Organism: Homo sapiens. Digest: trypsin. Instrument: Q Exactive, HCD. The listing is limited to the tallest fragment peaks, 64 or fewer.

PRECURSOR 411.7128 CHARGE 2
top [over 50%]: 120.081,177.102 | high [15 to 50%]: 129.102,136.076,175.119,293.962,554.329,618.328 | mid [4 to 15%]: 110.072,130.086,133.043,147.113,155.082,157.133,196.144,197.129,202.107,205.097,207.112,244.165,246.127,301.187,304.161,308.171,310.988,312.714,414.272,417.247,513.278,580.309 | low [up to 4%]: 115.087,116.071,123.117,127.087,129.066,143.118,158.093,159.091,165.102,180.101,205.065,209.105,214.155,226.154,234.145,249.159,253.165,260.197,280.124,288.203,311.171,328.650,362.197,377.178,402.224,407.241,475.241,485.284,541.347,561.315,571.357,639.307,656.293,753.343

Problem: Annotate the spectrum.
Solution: 120.081 (imm(F)); 177.102 (a2); 554.329 (y6-CH4SO); 129.102 (y1-H2O); 618.328 (y6); 147.113 (y1); 301.187 (y3); 130.086 (y1-NH3); 244.165 (y2); 414.272 (y4); 155.082 (GP internal); 205.097 (b2); 226.154 (y2-H2O); 127.087 (GP-CO internal); 205.065 (GM[Oxidation] internal)

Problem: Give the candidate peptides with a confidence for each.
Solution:
#1 GFGM[Oxidation]IGPK: 99%